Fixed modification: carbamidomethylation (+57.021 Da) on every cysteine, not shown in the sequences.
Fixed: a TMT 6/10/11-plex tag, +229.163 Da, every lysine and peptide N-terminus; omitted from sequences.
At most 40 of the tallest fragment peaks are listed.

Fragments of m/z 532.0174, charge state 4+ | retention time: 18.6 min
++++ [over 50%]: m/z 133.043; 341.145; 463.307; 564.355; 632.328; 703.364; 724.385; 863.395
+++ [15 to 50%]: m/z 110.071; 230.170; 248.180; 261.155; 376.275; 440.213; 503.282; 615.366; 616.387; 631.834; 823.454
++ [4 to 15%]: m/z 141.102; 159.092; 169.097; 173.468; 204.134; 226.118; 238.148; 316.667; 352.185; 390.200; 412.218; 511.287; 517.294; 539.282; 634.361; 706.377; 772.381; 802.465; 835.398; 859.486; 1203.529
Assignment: CIEACPAGDVVCTSK
How sure: high, 99%
Monoisotopic mass: 2124.0419 Da; Explained intensity: 77%; Organism: Chaetomium thermophilum; Neutral mass: 2124.040 Da; Order taken from the database: P6-D9
Peak assignments: 632.33 is b3, 703.36 is b4, 463.31 is y2, 341.15 is int. PAGD, 724.39 is y4, 133.04 is imm(C(cam)), 564.36 is y3, 863.40 is b5, 376.28 is y1, 503.28 is b2, 440.21 is int. PAGDV, 823.45 is y5, 230.17 is cleaved tag, 631.83 is y10^2, 141.10 is int. PA-CO, 539.28 is int. PAGDVV, 835.40 is a5, 390.20 is b1, 169.10 is int. PA, 706.38 is y4-H2O, 1203.53 is b9, 226.12 is int. PAG

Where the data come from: Material from Thermochaetoides thermophila was analysed. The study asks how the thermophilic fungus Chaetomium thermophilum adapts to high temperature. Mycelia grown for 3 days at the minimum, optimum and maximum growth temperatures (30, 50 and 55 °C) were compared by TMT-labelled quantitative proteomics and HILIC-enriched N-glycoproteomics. The protein sample was treated with trypsin for digestion. Precursors were fragmented using HCD; instrument: Q Exactive Plus.